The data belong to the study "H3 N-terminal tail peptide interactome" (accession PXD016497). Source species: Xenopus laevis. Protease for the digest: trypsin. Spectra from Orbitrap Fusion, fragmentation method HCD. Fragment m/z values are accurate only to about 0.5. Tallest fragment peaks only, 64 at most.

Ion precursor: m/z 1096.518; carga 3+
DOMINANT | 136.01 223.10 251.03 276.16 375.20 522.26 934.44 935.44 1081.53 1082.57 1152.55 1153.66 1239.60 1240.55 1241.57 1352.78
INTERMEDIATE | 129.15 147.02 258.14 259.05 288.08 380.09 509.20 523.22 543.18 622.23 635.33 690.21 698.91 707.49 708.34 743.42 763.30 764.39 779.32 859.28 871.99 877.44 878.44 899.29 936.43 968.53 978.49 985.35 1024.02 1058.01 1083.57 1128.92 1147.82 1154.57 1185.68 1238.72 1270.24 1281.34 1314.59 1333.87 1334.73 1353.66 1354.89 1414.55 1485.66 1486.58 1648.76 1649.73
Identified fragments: y1-H2O 129.15 | imm. Y 136.01 | y1 147.02 | a2 223.10 | b2 251.03 | y2-H2O 258.14 | y2-NH3 259.05 | y2 276.16 | y3 375.20 | b3 380.09 | b4 509.20 | y4 522.26 | y4 isotope 523.22 | b5 622.23 | y5 635.33 | b12++ 743.42 | y7 763.30 | y7 isotope 764.39 | y8 877.44 | y8 isotope 878.44 | y9 934.44 | y9 isotope 935.44 | b16++ 968.53 | y10 1081.53 | y10 isotope 1082.57 | y21++ 1147.82 | y11 1152.55 | y11 isotope 1153.66 | y12 1239.60 | y12 isotope 1240.55 | y24++ 1333.87 | y13-H2O 1334.73 | y13 1352.78 | y13 isotope 1353.66 | b11 1414.55 | b12 1485.66 | b12 isotope 1486.58 | b13 1648.76 | b13 isotope 1649.73
Likeliest peptide: SYEELEENYTRAYSEALSAFGNGALFVEK, probability 99%
Calculated monoisotopic mass: 3286.5306 Da | Explained intensity: 73% | Bonds covered: 20 of 28 | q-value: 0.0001 | Observed mass: 3286.532 Da | Residues whose order the peaks leave open: S1-Y2, E6-N8, Y9-R11, S14-A16, G23-A24